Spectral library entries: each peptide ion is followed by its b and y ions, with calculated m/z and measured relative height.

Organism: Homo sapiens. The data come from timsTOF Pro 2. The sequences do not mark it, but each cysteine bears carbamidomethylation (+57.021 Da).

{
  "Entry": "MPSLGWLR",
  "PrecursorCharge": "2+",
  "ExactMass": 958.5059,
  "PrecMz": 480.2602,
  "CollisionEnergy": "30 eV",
  "ms2": [[731.420, 1000, "y6"], [828.473, 437, "y7"], [531.304, 353, "y4"], [644.388, 291, "y5"], [288.203, 201, "y2"], [474.282, 140, "y3"], [316.133, 71, "b3"]]
}

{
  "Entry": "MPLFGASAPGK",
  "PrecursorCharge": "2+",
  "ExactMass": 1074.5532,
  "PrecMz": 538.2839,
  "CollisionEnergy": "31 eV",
  "ms2": [[301.187, 1000, "y3"], [734.383, 535, "y8"], [587.315, 518, "y7"], [489.253, 513, "b4"], [342.185, 504, "b3"], [944.520, 442, "y10"], [847.467, 438, "y9"], [929.455, 279, "b10"], [530.293, 248, "y6"]]
}

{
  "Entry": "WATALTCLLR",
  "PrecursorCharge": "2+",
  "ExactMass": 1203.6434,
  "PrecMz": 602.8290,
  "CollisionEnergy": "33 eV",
  "ms2": [[947.534, 1000, "y8"], [359.171, 672, "b3"], [662.365, 477, "y5"], [775.449, 456, "y6"], [561.318, 451, "y4"], [401.287, 410, "y3"], [846.487, 302, "y7"], [1018.571, 251, "y9"]]
}

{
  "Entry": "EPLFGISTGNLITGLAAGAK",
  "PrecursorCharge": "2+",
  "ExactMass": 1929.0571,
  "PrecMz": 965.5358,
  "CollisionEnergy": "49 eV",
  "ms2": [[688.399, 1000, "y8"], [1273.711, 727, "y14"], [801.483, 564, "y9"], [657.361, 469, "b6"], [1085.631, 410, "y12"], [587.351, 397, "y7"], [914.567, 380, "y10"], [544.277, 366, "b5"], [1186.679, 319, "y13"], [417.246, 305, "y5"], [346.208, 275, "y4"], [487.255, 246, "b4"], [340.187, 192, "b3"], [1028.610, 167, "y11"], [1129.589, 164, "b11"], [744.393, 162, "b7"], [530.330, 126, "y6"], [275.171, 119, "y3"], [1443.817, 100, "y16"], [1386.795, 84, "y15"], [218.150, 82, "y2"], [902.462, 81, "b9"], [1590.885, 79, "y17"], [1016.505, 59, "b10"], [1400.742, 40, "b14"], [1513.826, 37, "b15"], [845.440, 35, "b8"], [227.103, 29, "b2"], [1343.721, 20, "b13"], [1242.673, 13, "b12"], [1703.969, 12, "y18"]]
}

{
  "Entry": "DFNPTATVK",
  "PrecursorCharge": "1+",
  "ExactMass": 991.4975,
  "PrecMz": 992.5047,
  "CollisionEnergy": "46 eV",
  "ms2": [[747.331, 1000, "b7"], [730.409, 840, "y7"], [575.246, 807, "b5"], [347.229, 697, "y3"], [616.366, 647, "y6"]]
}

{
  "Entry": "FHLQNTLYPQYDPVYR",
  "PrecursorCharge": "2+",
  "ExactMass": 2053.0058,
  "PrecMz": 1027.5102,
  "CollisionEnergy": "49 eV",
  "ms2": [[534.303, 1000, "y4"], [1037.505, 486, "y8"], [649.330, 436, "y5"], [741.368, 361, "b6"], [1017.515, 313, "b8"], [285.135, 294, "b2"], [398.219, 259, "b3"], [1313.652, 184, "y10"], [940.452, 160, "y7"], [812.394, 153, "y6"], [1200.568, 151, "y9"], [1656.802, 143, "y13"], [854.452, 102, "b7"], [526.277, 19, "b4"]]
}

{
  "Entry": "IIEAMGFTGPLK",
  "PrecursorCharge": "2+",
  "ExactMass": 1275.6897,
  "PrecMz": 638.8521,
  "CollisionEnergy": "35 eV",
  "ms2": [[719.409, 1000, "y7"], [357.250, 688, "y3"], [356.218, 442, "b3"], [414.271, 442, "y4"], [850.449, 386, "y8"], [1050.529, 368, "y10"], [427.255, 358, "b4"], [1163.613, 351, "y11"], [921.486, 333, "y9"], [662.387, 302, "y6"], [515.319, 154, "y5"]]
}

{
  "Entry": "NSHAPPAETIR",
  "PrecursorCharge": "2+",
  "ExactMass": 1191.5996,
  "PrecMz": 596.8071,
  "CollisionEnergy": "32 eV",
  "ms2": [[339.141, 1000, "b3"], [686.383, 819, "y6"], [854.473, 819, "y8"], [410.178, 568, "b4"], [783.436, 522, "y7"], [389.251, 58, "y3"]]
}

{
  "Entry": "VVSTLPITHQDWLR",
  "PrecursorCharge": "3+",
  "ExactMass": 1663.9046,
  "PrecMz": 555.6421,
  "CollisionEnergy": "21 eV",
  "ms2": [[733.891, 1000, "y12(2+)"], [199.144, 379, "b2"], [690.375, 363, "y11(2+)"], [639.851, 308, "y10(2+)"], [286.176, 281, "b3"], [288.203, 279, "y2"], [783.425, 265, "y13(2+)"], [854.427, 262, "y6"], [583.309, 231, "y9(2+)"], [589.309, 227, "y4"], [500.308, 194, "b5"], [955.474, 175, "y7"], [717.368, 131, "y5"], [478.241, 83, "y7(2+)"]]
}

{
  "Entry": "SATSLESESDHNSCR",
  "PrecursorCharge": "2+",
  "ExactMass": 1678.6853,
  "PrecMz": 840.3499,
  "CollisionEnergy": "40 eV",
  "ms2": [[460.240, 1000, "b5"], [335.150, 906, "y2"], [1220.460, 797, "y10"], [1333.544, 734, "y11"], [536.225, 727, "y4"], [1091.417, 664, "y9"], [589.283, 516, "b6"]]
}